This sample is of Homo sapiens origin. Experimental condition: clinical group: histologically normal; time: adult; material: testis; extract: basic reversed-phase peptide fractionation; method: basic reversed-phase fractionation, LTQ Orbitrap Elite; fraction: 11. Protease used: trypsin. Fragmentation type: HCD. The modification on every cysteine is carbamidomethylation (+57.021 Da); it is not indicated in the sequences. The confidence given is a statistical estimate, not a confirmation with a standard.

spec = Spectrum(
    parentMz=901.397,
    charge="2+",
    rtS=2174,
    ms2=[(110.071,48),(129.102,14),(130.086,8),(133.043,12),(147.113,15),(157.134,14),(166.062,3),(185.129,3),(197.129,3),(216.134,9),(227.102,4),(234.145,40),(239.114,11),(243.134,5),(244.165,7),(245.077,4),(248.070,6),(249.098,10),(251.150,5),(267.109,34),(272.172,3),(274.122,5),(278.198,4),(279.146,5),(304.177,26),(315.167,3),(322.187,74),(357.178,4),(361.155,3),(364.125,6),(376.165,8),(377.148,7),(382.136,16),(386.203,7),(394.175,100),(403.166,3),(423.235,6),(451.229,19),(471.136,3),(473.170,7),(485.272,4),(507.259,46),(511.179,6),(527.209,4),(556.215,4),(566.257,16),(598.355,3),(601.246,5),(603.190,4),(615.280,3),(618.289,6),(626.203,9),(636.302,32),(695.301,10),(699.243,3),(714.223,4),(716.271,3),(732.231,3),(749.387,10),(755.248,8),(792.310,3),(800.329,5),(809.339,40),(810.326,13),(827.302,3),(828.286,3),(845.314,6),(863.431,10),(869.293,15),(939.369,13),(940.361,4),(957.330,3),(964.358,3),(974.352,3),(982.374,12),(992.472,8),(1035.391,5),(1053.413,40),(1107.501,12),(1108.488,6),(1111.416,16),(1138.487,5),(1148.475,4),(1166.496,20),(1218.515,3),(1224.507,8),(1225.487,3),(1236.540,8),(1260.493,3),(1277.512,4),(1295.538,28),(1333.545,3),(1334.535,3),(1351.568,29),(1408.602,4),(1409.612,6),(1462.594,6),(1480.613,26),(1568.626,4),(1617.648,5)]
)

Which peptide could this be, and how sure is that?
AIHEDEDENIEICSK
How sure: 99%

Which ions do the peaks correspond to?
110.071,immonium H
129.102,y1-H2O
130.086,y1-NH3
133.043,immonium C(cam)
147.113,y1
157.134,a2
185.129,b2
216.134,y2-H2O
234.145,y2
239.114,int. HE-CO
243.134,int. IE
245.077,int. ED
248.070,int. CS
249.098,int. HE-H2O
251.150,int. IH
267.109,int. HE
274.122,int. IC
304.177,b3-H2O
322.187,b3
357.178,int. ENI
361.155,int. ICS
364.125,int. HED-H2O
376.165,y3-H2O
377.148,y3-NH3
382.136,int. HED
394.175,y3
403.166,int. EIC
423.235,a4
451.229,b4
507.259,y4
511.179,int. HEDE
527.209,b9^2
566.257,b5
618.289,y5-H2O
636.302,y5
695.301,b6
749.387,y6
792.310,b7-H2O
800.329,y13-H2O^2
809.339,y13^2
810.326,b7
863.431,y7
939.369,b8
992.472,y8
1053.413,b9
1107.501,y9
1148.475,b10-H2O
1166.496,b10
1236.540,y10
1295.538,b11
1334.535,y11-NH3
1351.568,y11
1462.594,y12-H2O
1480.613,y12

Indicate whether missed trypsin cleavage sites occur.
No.

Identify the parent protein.
Serine/threonine-protein kinase Nek1 (NEK1, Q96PY6), residues 1211 to 1225.

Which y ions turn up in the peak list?
y1, y2, y3, y4, y5, y6, y7, y8, y9, y10, y11, y12 and y13.